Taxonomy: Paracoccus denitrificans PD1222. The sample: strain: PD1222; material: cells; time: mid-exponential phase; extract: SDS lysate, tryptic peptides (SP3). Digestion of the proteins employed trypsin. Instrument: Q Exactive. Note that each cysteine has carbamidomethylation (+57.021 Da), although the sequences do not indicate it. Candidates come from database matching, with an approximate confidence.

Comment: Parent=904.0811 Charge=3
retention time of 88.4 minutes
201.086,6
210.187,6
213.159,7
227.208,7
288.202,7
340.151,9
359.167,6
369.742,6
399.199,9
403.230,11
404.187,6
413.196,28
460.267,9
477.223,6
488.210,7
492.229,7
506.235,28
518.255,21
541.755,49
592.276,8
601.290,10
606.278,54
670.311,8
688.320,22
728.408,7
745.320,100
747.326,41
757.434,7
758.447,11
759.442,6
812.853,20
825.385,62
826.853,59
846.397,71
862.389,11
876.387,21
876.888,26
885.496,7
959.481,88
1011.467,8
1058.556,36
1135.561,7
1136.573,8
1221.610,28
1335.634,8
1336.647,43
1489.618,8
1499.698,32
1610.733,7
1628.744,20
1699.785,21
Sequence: SRDEISHWAEYDYVIVNDDLDR [very high, 99%]
Modified residues: none
Molecular formula: C118H172N32O42
Error: -3.4 ppm
Share of listed intensity explained: 85%
Bond coverage: 16 of 21
Source protein: Guanylate kinase (gmk, A1B908)
Order not shown by the fragments: S1-D3, N17-D18, L20-R22
What each peak is: 403.230 = y3; 518.255 = y4; 747.326 = y6; 846.397 = y7; 959.481 = y8; 1058.556 = y9; 1221.610 = y10; 1336.647 = y11; 1499.698 = y12; 1628.744 = y13; 1699.785 = y14; 359.167 = b3; 488.210 = b4; 601.290 = b5; 688.320 = b6; 825.385 = b7; 413.196 = b7^2+; 1011.467 = b8; 506.235 = b8^2+; 541.755 = b9^2+; 606.278 = b10^2+; 1489.618 = b12; 745.320 = b12^2+; 826.853 = b13^2+; 876.387 = b14^2+; 1610.733 = y13-H2O; 670.311 = b6-H2O; 404.187 = b7-H2O^2+; 201.086 = internal AE; 213.159 = internal VI; 876.888 = b14^2+ 13C